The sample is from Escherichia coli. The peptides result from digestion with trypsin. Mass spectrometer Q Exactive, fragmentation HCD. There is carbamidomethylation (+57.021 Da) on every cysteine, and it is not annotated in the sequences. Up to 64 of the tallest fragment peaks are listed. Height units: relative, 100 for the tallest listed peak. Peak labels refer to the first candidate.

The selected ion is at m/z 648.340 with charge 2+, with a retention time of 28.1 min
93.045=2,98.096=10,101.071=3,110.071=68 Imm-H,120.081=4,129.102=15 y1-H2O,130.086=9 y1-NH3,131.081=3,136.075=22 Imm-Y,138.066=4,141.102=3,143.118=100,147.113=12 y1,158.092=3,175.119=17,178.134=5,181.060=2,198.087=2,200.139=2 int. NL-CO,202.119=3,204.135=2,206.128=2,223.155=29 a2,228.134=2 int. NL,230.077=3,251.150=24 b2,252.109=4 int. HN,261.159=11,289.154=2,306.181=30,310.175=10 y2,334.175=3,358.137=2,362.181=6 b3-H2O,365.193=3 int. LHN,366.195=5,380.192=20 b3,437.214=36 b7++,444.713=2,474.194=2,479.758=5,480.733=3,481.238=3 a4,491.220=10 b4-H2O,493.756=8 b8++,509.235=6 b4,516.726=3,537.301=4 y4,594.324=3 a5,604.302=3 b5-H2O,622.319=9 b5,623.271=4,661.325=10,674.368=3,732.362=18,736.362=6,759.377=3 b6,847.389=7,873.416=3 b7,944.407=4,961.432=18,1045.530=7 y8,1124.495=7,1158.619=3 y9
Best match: HLEELHNLYK (99%)
Modified residues: none | Calculated monoisotopic mass: 1294.6670 Da | Intensity explained: 51% | From protein: Ribonuclease R (rnr, P21499) | Protein positions: 406-415 | Taxon: Escherichia coli | Measured neutral mass: 1294.665 Da | Order not shown by the fragments: none